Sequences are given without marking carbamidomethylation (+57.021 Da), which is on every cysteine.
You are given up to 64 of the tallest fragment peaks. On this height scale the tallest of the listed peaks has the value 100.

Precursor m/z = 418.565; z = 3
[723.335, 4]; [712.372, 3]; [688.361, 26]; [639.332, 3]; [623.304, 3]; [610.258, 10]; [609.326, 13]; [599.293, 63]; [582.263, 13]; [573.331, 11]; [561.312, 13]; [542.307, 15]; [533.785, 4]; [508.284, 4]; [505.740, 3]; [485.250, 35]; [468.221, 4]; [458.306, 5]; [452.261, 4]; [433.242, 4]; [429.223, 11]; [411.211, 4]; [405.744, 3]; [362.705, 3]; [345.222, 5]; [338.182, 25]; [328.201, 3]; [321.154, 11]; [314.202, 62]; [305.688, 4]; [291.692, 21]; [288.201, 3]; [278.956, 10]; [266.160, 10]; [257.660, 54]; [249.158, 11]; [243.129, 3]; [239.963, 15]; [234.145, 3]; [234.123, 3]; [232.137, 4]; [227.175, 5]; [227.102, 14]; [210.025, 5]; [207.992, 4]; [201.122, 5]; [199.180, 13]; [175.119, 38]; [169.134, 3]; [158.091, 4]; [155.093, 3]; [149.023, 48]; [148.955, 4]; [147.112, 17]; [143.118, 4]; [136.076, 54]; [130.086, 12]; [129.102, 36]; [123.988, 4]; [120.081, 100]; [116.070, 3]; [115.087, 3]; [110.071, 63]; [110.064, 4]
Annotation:
- y1 +R, 175.119
- y2 +Y, 338.182
- y3 +F, 485.250
- y3²⁺, 243.129
- y4 +N, 599.293
- y5 +I, 712.372
- b2 +HK, 266.160
- b3 +Y, 429.223
- b4 +L, 542.307
- b5²⁺ +I, 328.201
- y1-NH3, 158.091
- y2-NH3, 321.154
- y3-NH3, 468.221
- y4-NH3, 582.263
- b3-H2O, 411.211
- LI-CO internal, 199.180
- LI internal, 227.175
- imm H, 110.071
- imm F, 120.081
- imm Y, 136.076
Call: HKYLINFYR
Est. probability: 99%
Modifications: none; Chemical formula: C61H88N16O13; Theoretical neutral mass: 1252.6717 Da; Explained intensity: 50%; Protein: Testis-specific serine/threonine-protein kinase 4 (TSSK4, Q6SA08); Protein positions: 82-90; Organism: Homo sapiens; Neutral mass: 1252.673 Da; Residues whose order the peaks leave open: H1-K2

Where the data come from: Taxon: Homo sapiens. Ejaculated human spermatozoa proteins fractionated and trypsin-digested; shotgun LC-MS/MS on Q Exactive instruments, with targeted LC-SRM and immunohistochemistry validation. Sample details: material: ejaculated spermatozoa. Enzymatic digestion was performed using trypsin. Fragment ions were generated by HCD.